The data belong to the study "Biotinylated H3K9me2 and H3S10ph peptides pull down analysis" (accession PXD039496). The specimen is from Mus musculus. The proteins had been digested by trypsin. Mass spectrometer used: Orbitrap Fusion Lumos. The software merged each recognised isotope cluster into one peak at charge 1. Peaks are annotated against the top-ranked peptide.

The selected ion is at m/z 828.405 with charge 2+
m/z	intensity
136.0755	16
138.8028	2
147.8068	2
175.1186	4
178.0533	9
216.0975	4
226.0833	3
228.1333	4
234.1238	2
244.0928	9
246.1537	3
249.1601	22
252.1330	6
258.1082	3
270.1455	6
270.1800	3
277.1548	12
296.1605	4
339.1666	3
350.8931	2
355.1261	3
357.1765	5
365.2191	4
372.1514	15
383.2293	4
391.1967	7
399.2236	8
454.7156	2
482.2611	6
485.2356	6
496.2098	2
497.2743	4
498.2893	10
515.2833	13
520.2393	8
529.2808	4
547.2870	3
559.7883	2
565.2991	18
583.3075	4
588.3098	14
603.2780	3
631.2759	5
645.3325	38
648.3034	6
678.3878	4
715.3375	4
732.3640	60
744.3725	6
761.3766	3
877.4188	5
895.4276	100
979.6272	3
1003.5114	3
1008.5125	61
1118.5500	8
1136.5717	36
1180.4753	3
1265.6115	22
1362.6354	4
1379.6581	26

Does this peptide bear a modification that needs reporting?
The answer is no.

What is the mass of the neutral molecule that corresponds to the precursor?
The expression (m/z − 1.00728) × 2 evaluates to 1654.795 Da.

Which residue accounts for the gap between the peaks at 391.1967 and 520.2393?
Subtraction gives 129.0426, which matches the residue mass of glutamate (E) (129.0426).

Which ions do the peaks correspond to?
[(175.1186, "y1"), (246.1537, "y2"), (588.3098, "y6"), (645.3325, "y7"), (732.3640, "y8"), (895.4276, "y9"), (1008.5125, "y10"), (1136.5717, "y11"), (1265.6115, "y12"), (1379.6581, "y13"), (277.1548, "b2"), (391.1967, "b3"), (520.2393, "b4"), (648.3034, "b5"), (761.3766, "b6"), (715.3375, "y8-NH3"), (877.4188, "y9-H2O"), (1118.5500, "y11-H2O"), (559.7883, "y11-H2O++"), (1362.6354, "y13-NH3"), (631.2759, "b5-NH3"), (249.1601, "a2"), (216.0975, "int(NE-CO)"), (226.0833, "int(NE-H2O)"), (228.1333, "int(LN)"), (244.0928, "int(NE)"), (258.1082, "int(EQ)"), (339.1666, "int(LNE-H2O)"), (357.1765, "int(LNE)"), (372.1514, "int(NEQ)"), (485.2356, "int(LNEQ)"), (136.0755, "imm(Y)")]

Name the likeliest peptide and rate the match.
YLNEQLYSGPSSAAR
How sure: very high